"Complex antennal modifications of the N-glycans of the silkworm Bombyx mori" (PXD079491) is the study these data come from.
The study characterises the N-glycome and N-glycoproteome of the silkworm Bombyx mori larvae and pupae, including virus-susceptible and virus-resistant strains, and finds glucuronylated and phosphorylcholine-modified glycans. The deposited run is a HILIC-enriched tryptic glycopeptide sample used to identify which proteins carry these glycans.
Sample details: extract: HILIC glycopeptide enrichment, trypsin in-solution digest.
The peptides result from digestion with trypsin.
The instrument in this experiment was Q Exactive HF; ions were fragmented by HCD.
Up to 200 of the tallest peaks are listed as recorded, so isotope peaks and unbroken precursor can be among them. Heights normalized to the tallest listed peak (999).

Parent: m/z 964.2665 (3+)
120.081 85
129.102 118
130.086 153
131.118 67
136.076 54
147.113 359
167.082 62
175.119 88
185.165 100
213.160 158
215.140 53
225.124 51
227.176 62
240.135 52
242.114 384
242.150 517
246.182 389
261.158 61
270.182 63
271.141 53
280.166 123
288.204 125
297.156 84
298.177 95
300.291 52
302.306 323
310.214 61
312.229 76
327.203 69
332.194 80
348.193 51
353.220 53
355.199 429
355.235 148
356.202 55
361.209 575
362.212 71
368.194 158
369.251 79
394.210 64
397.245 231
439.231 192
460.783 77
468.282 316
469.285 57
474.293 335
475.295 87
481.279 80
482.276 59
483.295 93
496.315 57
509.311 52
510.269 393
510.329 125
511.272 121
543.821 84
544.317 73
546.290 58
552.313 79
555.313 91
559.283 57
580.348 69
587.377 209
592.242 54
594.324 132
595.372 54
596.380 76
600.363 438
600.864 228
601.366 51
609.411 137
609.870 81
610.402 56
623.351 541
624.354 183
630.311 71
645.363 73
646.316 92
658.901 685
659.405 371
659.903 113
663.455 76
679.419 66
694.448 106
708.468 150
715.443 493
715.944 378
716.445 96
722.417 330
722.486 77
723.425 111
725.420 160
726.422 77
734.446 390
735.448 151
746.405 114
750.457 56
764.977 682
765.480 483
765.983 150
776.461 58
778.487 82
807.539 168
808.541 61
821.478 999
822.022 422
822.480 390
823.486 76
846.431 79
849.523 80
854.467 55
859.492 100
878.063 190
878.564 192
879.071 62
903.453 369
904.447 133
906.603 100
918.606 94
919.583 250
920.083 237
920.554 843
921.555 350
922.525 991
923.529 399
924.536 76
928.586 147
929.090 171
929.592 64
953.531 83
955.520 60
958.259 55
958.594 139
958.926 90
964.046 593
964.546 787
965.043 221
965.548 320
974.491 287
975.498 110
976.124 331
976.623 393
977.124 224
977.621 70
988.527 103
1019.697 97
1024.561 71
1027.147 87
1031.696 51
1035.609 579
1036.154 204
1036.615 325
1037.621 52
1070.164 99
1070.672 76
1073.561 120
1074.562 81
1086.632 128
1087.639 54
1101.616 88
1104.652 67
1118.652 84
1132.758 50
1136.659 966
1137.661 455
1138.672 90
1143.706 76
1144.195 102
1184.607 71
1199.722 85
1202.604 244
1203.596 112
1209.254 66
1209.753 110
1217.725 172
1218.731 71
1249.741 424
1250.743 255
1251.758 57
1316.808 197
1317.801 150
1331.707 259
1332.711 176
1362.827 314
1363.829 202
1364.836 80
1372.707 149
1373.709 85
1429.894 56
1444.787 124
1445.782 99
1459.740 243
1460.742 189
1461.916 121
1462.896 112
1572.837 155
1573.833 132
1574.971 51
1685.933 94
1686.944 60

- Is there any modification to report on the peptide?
  No modifications to list.

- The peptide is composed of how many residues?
  Length: 29 residues.

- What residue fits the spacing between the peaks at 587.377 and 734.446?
  The distance between the peaks is 147.069, which fits the residue mass of phenylalanine (F), 147.068.

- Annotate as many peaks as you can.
  * 147.113 = y1
* 246.182 = y2
* 361.209 = y3
* 474.293 = y4
* 587.377 = y5
* 734.446 = y6
* 922.525 = y8
* 1035.609 = y9
* 1136.659 = y10
* 1249.741 = y11
* 1362.827 = y12
* 1574.971 = y14
* 271.141 = b4
* 368.194 = b5
* 439.231 = b6
* 510.269 = b7
* 623.351 = b8
* 722.417 = b9
* 920.554 = b11
* 1104.652 = b13
* 1217.725 = b14
* 129.102 = y1-18
* 130.086 = y1-17
* 1118.652 = y10-18
* 928.586 = y17-18^2+
* 1086.632 = b13-18
* 1199.722 = b14-18
* 482.276 = a7
* 958.259 = precursor-18^3+
* 185.165 = internal IV-28
* 213.160 = internal IV
* 215.140 = internal LT
* 227.176 = internal IL
* 240.135 = internal PAA
* 280.166 = internal PSI-18
* 297.156 = internal AAGP
* 298.177 = internal PSI
* 312.229 = internal IVV
* 348.193 = internal SFL
* 353.220 = internal PAAI
* 397.245 = internal VPSI
* 510.329 = internal PSIVI
* 120.081 = imm F
* 362.212 = y3 13C
* 475.295 = y4 13C
* 511.272 = b7 13C
* 624.354 = b8 13C
* 723.425 = b9 13C
* 735.448 = y6 13C
* 921.555 = b11 13C
* 923.529 = y8 13C
* 924.536 = y8 13C2
* 929.090 = y17-18^2+ 13C
* 929.592 = y17-18^2+ 13C2
* 958.594 = precursor-18^3+ 13C
* 958.926 = precursor-18^3+ 13C2
* 1036.615 = y9 13C
* 1037.621 = y9 13C2
* 1087.639 = b13-18 13C
* 1137.661 = y10 13C
* 1138.672 = y10 13C2
* 1218.731 = b14 13C
* 1250.743 = y11 13C
* 1363.829 = y12 13C
* 1364.836 = y12 13C2

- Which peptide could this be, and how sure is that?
  AAAGPAAIVVVPSIVIVILTLTSFLLDVK, probability 0.99
Probably mixed in: LQIQITELELSLDVANK/2 at m/z 964.05, with b2 242.150, y2 261.158, y3 332.194, b3 355.235, b4 483.295, y5 546.290, b5 596.380, y7 746.405, y8 859.492, y9 988.527, y10 1101.616, y12 1331.707, y13 1444.787, y15 1685.933